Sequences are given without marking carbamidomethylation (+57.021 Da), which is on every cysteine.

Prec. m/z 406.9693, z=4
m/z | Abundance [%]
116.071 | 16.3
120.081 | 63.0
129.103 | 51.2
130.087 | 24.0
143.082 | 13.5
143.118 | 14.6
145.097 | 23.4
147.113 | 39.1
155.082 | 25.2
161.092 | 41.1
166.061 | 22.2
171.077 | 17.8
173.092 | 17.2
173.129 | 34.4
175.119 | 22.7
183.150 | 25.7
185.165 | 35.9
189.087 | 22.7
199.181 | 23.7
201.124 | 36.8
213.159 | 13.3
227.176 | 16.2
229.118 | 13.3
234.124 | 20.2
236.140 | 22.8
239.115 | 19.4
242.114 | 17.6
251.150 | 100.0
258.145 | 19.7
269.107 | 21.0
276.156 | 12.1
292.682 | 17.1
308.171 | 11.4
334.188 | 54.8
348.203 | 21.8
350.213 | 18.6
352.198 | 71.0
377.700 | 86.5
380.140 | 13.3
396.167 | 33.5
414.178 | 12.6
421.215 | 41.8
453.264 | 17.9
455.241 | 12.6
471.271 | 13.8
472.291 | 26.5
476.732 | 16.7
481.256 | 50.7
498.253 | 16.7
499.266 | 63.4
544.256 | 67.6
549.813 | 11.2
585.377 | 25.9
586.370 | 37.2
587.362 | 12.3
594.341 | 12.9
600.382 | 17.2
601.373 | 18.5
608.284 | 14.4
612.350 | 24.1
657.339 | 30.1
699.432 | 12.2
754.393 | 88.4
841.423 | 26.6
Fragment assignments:
m/z 147.11: y1
m/z 276.16: y2
m/z 544.26: y4
m/z 657.34: y5
m/z 754.39: y6
m/z 377.70: y6(2+)
m/z 841.42: y7
m/z 421.22: y7(2+)
m/z 251.15: b2
m/z 352.20: b3
m/z 499.27: b4
m/z 612.35: b5
m/z 129.10: y1-18
m/z 130.09: y1-17
m/z 258.15: y2-18
m/z 498.25: y9-18(2+)
m/z 334.19: b3-18
m/z 481.26: b4-18
m/z 594.34: b5-18
m/z 471.27: a4
m/z 145.10: int AT-28
m/z 155.08: int AT-18
m/z 161.09: int TS-28
m/z 171.08: int TS-18
m/z 173.09: int AT
m/z 189.09: int TS
m/z 239.12: int HT
m/z 269.11: int HM
m/z 348.20: int PLH
m/z 608.28: int PLHME
m/z 120.08: immonium F
Proposed sequence: IHTFIATSPLHMEK
Probability: 0.99
Modified residues: none
Formula: C74H117N19O20S
Theoretical neutral mass: 1623.8443 Da
Mass error: +2.3 ppm
Bond coverage: 10 of 13
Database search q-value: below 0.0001
Neutral mass: 1623.848 Da
Residues the ladder does not order: I1-H2, A6-T7, H11-M12

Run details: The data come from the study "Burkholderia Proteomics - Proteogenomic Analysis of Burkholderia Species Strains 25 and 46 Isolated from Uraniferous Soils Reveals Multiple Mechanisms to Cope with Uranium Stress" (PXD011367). Organism: Burkholderia sp. H5.7(2011). Sample details: strain: SRS-46; genome: SAMN08567954; material: cells; treatment: untreated (no uranium); dose: 0 µM uranium; time: 1 day; medium: 4 M medium with 0.04% yeast extract. The proteins were cleaved with trypsin. Instrument for these spectra: Q Exactive.